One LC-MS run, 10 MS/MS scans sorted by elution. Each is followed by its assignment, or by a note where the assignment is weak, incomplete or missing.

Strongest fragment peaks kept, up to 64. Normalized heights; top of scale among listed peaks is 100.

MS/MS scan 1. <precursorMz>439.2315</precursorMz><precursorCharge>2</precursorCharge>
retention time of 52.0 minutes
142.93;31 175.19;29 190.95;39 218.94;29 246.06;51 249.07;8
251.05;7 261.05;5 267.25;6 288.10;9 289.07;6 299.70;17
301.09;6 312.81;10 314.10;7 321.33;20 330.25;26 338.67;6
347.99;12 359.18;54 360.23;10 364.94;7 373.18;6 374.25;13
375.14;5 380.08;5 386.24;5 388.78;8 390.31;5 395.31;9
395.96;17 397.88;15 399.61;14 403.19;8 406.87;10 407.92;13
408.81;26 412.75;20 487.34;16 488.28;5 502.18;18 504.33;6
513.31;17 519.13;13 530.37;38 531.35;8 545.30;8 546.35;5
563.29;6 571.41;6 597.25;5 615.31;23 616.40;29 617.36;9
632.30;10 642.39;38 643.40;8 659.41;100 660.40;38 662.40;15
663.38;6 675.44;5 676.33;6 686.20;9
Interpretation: SMEK(+43.01)LAR
Match confidence: 90%
Precursor error: -0.3 ppm
Backbone bonds with an ion: 6 of 6
Assignments:
175.19  y1
246.06  y2
359.18  y3
530.37  y4
659.41  y5
395.96  y6²⁺
218.94  b2
347.99  b3
519.13  b4
632.30  b5
513.31  y4-NH3
502.18  b4-NH3
615.31  b5-NH3
190.95  a2
330.25  y5²⁺ or b3-H2O
360.23  y3 13C
531.35  y4 13C
660.40  y5 13C

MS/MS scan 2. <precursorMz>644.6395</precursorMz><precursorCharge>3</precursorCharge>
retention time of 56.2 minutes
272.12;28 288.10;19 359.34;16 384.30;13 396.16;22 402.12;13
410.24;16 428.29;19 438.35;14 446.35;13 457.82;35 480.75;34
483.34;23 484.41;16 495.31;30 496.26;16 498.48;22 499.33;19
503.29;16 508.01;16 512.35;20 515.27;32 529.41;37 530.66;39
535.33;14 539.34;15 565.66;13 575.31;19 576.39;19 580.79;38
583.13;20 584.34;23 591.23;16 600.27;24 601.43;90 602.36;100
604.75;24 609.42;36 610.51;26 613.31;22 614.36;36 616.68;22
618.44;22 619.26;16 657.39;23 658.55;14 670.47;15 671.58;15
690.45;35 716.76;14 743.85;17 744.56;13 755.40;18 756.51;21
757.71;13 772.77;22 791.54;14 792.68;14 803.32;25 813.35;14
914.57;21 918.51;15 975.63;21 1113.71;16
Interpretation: QTGNVTK(+43.01)GQGDIDESSPR
Match confidence: 90%
Precursor error: -0.7 ppm
Backbone bonds with an ion: 11 of 17
Assignments:
272.12  y2
359.34  y3
446.35  y4
575.31  y5
690.45  y6
803.32  y7
918.51  y8
975.63  y9
580.79  y11²⁺
602.36  y17³⁺
601.43  b6
508.01  b10²⁺
565.66  b11²⁺
743.85  b14²⁺
428.29  y4-H2O
384.30  b4-NH3
483.34  b5-NH3
584.34  b6-NH3
755.40  b7-NH3

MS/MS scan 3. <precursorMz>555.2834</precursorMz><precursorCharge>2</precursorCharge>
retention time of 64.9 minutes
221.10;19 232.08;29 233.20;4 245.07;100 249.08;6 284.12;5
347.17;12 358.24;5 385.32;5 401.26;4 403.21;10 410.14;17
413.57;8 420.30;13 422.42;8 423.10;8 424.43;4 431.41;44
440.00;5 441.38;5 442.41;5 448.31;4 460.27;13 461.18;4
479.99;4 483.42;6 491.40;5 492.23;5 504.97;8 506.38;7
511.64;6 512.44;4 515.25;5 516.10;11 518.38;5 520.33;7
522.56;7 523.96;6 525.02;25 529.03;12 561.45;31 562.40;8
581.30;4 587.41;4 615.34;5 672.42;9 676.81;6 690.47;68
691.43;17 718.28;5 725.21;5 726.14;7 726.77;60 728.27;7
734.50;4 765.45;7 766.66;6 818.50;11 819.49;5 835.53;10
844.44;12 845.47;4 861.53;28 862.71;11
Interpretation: TFK(+43.01)ETLDGR
Match confidence: 90%
Precursor error: +0.9 ppm
Backbone bonds with an ion: 7 of 8
Assignments:
232.08  y2
347.17  y3
460.27  y4
561.45  y5
690.47  y6
861.53  y7
431.41  y7²⁺
504.97  y8²⁺
249.08  b2
420.30  b3
672.42  y6-H2O
844.44  y7-NH3
403.21  b3-NH3
221.10  a2
461.18  y4 13C
562.40  y5 13C
691.43  y6 13C
845.47  y7-NH3 13C
862.71  y7 13C

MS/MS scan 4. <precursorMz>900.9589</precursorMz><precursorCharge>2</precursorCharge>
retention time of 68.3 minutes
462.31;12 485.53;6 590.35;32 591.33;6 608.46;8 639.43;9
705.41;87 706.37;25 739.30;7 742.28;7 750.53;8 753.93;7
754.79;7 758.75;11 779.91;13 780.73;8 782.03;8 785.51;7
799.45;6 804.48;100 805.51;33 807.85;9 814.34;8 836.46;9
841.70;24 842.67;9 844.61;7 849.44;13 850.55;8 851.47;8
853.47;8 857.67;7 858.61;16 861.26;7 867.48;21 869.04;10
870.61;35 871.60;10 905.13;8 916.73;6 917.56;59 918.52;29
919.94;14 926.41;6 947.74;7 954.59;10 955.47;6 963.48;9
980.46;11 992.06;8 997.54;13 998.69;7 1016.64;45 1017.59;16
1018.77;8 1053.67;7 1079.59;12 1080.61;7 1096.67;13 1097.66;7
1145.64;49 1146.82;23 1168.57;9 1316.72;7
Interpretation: LENQK(+43.01)EVIVDQTGER
Match confidence: 90%
Precursor error: +1.0 ppm
Backbone bonds with an ion: 10 of 14
Assignments:
462.31  y4
590.35  y5
705.41  y6
804.48  y7
917.56  y8
1016.64  y9
1145.64  y10
1316.72  y11
779.91  y13²⁺
844.61  y14²⁺
785.51  b6
997.54  b8
1096.67  b9
639.43  b5-NH3
867.48  b7-NH3
1079.59  b9-NH3
591.33  y5 13C
706.37  y6 13C
805.51  y7 13C
918.52  y8 13C
1017.59  y9 13C
1080.61  b9-NH3 13C
1097.66  b9 13C
1146.82  y10 13C

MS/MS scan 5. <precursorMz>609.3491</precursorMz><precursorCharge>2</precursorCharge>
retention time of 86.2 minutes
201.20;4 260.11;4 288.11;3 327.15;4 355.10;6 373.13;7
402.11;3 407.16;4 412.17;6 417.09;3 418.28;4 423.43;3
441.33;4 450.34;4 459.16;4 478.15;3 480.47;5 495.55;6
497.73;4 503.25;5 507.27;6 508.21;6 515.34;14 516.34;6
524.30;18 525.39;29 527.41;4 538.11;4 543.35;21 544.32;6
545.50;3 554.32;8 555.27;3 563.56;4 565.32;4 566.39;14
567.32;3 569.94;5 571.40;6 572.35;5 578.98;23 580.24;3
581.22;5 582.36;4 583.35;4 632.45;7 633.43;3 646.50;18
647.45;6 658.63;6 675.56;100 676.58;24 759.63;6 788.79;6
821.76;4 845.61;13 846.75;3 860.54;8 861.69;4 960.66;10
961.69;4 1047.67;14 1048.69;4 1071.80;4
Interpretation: GLSDGLPK(+43.01)FIK
Match confidence: 80%
Also possible: something else (prob. 20%)
Assignments:
675.56  y5
845.61  y7
960.66  y8
1047.67  y9
524.30  y9²⁺
543.35  b6
1071.80  b10
412.17  b5-H2O
525.39  b6-H2O
515.34  a6 or y9-H2O²⁺
544.32  b6 13C
676.58  y5 13C
846.75  y7 13C
961.69  y8 13C
1048.69  y9 13C

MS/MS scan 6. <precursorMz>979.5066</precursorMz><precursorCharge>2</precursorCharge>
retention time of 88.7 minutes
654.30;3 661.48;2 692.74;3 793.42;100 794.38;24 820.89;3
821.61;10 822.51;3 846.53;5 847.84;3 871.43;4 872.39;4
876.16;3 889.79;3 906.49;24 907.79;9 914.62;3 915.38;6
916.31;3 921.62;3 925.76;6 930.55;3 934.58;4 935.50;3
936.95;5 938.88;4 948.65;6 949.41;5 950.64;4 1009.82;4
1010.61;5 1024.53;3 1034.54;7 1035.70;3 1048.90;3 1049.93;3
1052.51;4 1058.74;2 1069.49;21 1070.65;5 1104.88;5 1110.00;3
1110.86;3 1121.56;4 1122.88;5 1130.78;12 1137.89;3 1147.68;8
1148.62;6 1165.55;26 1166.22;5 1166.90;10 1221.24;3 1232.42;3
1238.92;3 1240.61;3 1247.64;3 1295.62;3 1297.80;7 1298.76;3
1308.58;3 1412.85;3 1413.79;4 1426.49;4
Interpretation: VVVTFDGK(+43.01)YLPYTEQR
Match confidence: 40%
Also possible: something else (prob. 60%)
Assignments:
793.42  y6
906.49  y7
1069.49  y8
1240.61  y9
1297.80  y10
661.48  b6
1165.55  b10
872.39  b8-NH3
1034.54  b9-H2O
1147.68  b10-H2O
794.38  y6 13C
1035.70  b9-H2O 13C
1070.65  y8 13C
1298.76  y10 13C

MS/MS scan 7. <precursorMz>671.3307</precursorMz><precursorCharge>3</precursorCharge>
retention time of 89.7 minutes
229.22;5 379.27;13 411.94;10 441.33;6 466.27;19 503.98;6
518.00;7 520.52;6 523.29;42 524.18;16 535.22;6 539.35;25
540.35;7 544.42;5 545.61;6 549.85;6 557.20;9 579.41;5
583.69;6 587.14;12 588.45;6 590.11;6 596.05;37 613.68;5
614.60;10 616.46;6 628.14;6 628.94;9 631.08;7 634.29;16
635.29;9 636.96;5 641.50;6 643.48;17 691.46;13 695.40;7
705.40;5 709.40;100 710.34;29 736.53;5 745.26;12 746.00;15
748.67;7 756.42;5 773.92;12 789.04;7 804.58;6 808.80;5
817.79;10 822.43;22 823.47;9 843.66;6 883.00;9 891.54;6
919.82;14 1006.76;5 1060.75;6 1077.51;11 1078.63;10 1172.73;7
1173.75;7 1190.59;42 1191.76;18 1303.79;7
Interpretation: EVTK(+43.01)GFGDEALIGEGSFGR
Match confidence: 70%
Also possible: (+43.01)-EVTKGFGDEALIGEGSFGR (prob. 15%); something else (prob. 15%)
The fragments leave the site open.
Assignments, taking the likeliest candidate:
379.27  y3
466.27  y4
523.29  y5
709.40  y7
822.43  y8
411.94  y8²⁺
756.42  y15²⁺
229.22  b2
705.40  b6
1077.51  b10
539.35  b10²⁺
1190.59  b11
596.05  b11²⁺
1303.79  b12
773.92  b15²⁺
817.79  b16²⁺
919.82  b18²⁺
634.29  y6-H2O
643.48  b12-H2O²⁺
745.26  b14²⁺ or b7-NH3
524.18  y5 13C
710.34  y7 13C
823.47  y8 13C
1078.63  b10 13C
1191.76  b11 13C

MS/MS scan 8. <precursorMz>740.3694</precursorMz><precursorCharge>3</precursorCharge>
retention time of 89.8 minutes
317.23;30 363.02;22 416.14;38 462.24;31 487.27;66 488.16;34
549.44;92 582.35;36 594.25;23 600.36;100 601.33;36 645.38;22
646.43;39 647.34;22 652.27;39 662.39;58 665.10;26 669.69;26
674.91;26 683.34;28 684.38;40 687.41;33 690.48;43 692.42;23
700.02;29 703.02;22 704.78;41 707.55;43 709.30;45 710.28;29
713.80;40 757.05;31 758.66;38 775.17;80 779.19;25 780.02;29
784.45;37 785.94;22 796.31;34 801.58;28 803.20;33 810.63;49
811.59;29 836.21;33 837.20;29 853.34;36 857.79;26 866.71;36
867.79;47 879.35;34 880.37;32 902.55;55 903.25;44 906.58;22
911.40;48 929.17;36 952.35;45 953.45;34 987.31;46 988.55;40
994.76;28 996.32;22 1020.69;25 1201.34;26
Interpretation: ELSDLEREEVADK(+43.01)ISVMGR
Match confidence: 25%
Also possible: (+43.01)-ELSDLEREEVADKISVMGR (prob. 15%); something else (prob. 60%)
The fragments leave the site open.
Assignments, taking the likeliest candidate:
363.02  y3
462.24  y4
549.44  y5
662.39  y6
687.41  b6
779.19  b13²⁺
836.21  b14²⁺
879.35  b15²⁺
929.17  b16²⁺
994.76  b17²⁺
645.38  y6-NH3

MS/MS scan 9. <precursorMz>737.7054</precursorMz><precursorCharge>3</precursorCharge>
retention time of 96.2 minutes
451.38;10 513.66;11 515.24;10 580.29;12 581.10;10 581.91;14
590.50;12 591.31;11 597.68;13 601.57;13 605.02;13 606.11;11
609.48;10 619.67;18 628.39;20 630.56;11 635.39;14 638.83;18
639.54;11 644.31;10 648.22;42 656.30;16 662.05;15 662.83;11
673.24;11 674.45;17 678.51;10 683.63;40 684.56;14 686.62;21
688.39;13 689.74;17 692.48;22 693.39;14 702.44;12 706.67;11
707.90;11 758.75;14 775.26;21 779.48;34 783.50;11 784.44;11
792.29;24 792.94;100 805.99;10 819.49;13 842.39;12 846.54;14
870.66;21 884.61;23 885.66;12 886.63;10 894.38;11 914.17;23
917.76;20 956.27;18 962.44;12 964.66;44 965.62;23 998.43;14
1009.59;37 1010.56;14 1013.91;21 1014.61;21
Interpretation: ALVTSGVFAAGGK(+43.01)DDSGAELFR
Match confidence: 85%
Also possible: something else (prob. 15%)
Precursor error: -1.1 ppm
Backbone bonds with an ion: 12 of 21
Assignments:
635.39  y5
692.48  y6
779.48  y7
894.38  y8
1009.59  y9
619.67  y11²⁺
648.22  y12²⁺
683.63  y13²⁺
870.66  y17²⁺
914.17  y18²⁺
964.66  y19²⁺
628.39  b7
846.54  b9
1010.56  y9 13C

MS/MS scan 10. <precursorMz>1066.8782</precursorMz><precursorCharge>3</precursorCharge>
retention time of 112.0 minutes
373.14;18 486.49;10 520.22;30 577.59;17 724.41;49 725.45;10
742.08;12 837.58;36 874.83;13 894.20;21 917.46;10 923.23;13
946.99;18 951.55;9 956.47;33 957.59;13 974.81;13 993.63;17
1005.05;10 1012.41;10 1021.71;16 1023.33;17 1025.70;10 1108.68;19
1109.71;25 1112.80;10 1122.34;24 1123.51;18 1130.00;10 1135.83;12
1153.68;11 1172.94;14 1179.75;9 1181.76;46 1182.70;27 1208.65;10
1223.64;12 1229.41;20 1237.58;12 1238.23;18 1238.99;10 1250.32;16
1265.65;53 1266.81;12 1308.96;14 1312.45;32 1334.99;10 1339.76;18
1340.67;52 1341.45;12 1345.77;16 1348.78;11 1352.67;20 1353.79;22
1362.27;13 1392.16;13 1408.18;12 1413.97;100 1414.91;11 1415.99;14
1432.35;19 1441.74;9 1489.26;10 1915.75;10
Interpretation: (+43.01)-M(+15.99)GAPPKTDVPVISPQELAEADGVLFGFPTR
Match confidence: 30%
Also possible: M(+15.99)GAPPK(+43.01)TDVPVISPQELAEADGVLFGFPTR (prob. 30%); something else (prob. 40%)
The fragments leave the site open.
Assignments, taking the likeliest candidate:
373.14  y3
520.22  y4
724.41  y6
837.58  y7
993.63  y9
1108.68  y10
1179.75  y11
1122.34  y21²⁺
1392.16  y26²⁺
956.47  b9
1265.65  b12
1352.67  b13
1181.76  b23²⁺
1238.23  b24²⁺
1340.67  b26²⁺
1413.97  b27²⁺
1229.41  y23²⁺ or b24-H2O²⁺
725.45  y6 13C
957.59  b9 13C
1266.81  b12 13C
1353.79  b13 13C

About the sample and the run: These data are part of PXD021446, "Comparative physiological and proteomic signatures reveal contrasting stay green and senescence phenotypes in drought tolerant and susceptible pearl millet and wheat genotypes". Species listed for the study: Triticum aestivum and [Pennisetum] glaucum subsp. monodii. Sample conditions: extract: total protein, SDS-PAGE pre-fractionated, in-gel tryptic digest. Proteolysis was carried out with trypsin. Spectra from LTQ Orbitrap Elite, fragmentation method CID. Expect fragment mass errors of up to 0.5 m/z.